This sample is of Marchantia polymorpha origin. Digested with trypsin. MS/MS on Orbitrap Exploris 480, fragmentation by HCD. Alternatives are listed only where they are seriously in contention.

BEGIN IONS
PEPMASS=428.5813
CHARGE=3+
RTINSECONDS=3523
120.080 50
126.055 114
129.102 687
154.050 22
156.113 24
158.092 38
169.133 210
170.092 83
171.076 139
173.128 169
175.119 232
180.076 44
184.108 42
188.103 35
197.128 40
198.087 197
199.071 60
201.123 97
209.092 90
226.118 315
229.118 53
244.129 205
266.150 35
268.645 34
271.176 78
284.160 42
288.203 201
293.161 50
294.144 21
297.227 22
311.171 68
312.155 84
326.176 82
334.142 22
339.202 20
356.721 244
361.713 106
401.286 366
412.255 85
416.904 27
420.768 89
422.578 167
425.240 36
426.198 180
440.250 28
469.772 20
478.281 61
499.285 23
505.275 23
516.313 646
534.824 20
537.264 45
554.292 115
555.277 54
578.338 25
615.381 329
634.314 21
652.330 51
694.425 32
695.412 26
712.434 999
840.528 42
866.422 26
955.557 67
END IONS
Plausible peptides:
1. QSIDKPVDILR: near certain
Modifications: none; Precursor error: -1.9 ppm; Matched intensity: 73%; Species: Marchantia polymorpha; Observed mass: 1282.722 Da; Stretches of unproven order: none
Labelled peaks: y1+ 175.12, y2+ 288.20, y3+ 401.29, y4+ 516.31, y5+ 615.38, y6+ 712.43, y6++ 356.72, y7+ 840.53, y7++ 420.77, y8+ 955.56, y8++ 478.28, y9++ 534.82, y10++ 578.34, y1-NH3+ 158.09, y2-NH3+ 271.18, y4-NH3+ 499.29, y6-H2O+ 694.43, y6-NH3+ 695.41, y7-NH3++ 412.26, y8-NH3++ 469.77, b2-H2O+ 198.09, b2-NH3+ 199.07, b3-H2O+ 311.17, b3-NH3+ 312.16, b4-H2O+ 426.20, b5-H2O+ 554.29, b5-NH3+ 555.28, b6-NH3+ 652.33, b6-H2O++ 326.18, b8-NH3+ 866.42, a2+ 188.10, parent-H2O+++ 422.58, PV-CO internal 169.13, SI-CO internal 173.13, PV internal 197.13, SI internal 201.12, ID internal 229.12, DK internal 244.13, PVDI internal 425.24, DKPV internal 440.25